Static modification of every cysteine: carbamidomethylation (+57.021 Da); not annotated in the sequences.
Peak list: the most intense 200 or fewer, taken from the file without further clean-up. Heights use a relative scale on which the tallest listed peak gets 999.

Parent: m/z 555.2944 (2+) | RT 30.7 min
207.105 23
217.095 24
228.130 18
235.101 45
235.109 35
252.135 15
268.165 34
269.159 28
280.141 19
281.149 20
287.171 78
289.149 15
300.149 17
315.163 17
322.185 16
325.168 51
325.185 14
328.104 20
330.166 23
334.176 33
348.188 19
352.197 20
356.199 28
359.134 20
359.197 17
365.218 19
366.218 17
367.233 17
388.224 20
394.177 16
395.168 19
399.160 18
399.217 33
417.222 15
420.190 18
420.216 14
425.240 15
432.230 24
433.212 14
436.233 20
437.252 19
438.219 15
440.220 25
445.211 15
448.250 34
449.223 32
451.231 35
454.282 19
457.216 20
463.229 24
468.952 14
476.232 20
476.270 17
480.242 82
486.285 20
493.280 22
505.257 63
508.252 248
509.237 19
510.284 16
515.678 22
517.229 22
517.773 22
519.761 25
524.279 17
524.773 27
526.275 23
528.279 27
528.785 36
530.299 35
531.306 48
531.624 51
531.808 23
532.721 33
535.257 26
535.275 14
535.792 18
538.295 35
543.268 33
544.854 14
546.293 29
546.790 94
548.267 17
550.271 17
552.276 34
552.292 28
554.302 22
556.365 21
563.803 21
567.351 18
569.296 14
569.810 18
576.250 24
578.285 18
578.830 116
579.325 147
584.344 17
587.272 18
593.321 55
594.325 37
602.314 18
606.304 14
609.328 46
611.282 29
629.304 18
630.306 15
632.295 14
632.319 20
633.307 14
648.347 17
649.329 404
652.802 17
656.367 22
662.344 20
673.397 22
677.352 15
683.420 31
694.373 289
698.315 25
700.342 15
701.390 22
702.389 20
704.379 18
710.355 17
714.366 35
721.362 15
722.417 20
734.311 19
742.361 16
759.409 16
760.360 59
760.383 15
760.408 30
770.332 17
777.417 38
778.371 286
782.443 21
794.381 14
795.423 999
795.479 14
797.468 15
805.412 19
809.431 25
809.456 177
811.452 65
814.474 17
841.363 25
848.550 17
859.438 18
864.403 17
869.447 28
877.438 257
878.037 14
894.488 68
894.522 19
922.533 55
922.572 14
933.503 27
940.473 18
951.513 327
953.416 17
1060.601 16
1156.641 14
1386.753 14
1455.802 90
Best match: GTGVTTLDFAK
Reliability: 0.99
Other contenders: none found
Chemical formula: C49H80N12O17 | Monoisotopic mass: 1108.5764 Da | Precursor error: -2.0 ppm | Intensity explained: 31% | Protein match: Probable glycine dehydrogenase (decarboxylating) subunit 2 (gcvPB, Q9A354) | Position in protein: 421-431 | Protein's organism: Caulobacter vibrioides | Precursor neutral mass: 1108.574 Da | Residues whose order the peaks leave open: G1-T2, F9-K11
Labelled peaks: {"795.423": "y7", "951.513": "y9", "694.373": "y6", "546.790": "precursor-17^2", "480.242": "y4", "287.171": "a4", "894.488": "y8", "593.321": "y5", "777.417": "y7-18", "594.325": "y5 13C", "546.293": "precursor-18^2", "933.503": "y9-18", "330.166": "TLD internal", "517.773": "y10-18^2", "348.188": "y3-17", "365.218": "y3", "315.163": "b4", "677.352": "y6-17"}

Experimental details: The sample analysed here came from Caulobacter vibrioides NA1000. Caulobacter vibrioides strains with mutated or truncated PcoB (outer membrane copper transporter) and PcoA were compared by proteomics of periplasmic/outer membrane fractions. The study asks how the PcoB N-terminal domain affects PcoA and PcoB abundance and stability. Recorded for this sample: strain: NA1000; medium: PYE. Proteolysis was carried out with trypsin. Instrument | timsTOF Pro.